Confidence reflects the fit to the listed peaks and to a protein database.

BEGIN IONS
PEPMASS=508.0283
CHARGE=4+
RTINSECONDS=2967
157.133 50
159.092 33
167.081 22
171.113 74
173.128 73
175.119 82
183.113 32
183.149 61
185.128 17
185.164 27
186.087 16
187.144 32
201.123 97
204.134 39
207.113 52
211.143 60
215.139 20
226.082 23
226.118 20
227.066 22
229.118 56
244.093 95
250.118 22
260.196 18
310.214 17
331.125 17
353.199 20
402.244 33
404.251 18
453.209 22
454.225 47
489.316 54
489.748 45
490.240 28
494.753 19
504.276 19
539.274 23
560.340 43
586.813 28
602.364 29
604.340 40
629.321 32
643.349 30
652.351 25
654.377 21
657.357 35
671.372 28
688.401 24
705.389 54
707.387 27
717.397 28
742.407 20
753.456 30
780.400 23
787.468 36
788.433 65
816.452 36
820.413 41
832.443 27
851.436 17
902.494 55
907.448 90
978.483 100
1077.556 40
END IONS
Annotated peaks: {"b2+": 171.113, "y1+": 175.119, "int. PLV": 310.214, "int. NES": 331.125, "y6++": 353.199, "y8++": 454.225, "y4+": 489.316, "y9++": 489.748, "y10++": 539.274, "y11-H2O++": 586.813, "y5+": 604.340, "b6+": 629.321, "y6+": 705.389, "b7+": 742.407, "y7+": 820.413, "y8+": 907.448, "y9+": 978.483, "y10+": 1077.556}
What it could be:
#1 VANESKIPLVASDTDSVKR: 99%
Modifications: none
Elemental formula: C86H149N25O31
Precursor error: -0.5 ppm
Backbone bonds with an ion: 11 of 18
Protein: ABC transporter, periplasmic substrate-binding protein (Rmet_1211, Q1LP29)
Organism: Cupriavidus metallidurans
Precursor neutral mass: 2028.084 Da
Order taken from the database: V1-A2, N3-K6, P8-L9, S16-K18

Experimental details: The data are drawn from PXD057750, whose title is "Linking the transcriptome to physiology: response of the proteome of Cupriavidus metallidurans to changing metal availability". Source species: Cupriavidus metallidurans CH34. Sample details: medium: Tris-buffered mineral salt medium with sodium gluconate. The digest was prepared with trypsin. MS instrument: Orbitrap Exploris 480 | fragmentation: HCD.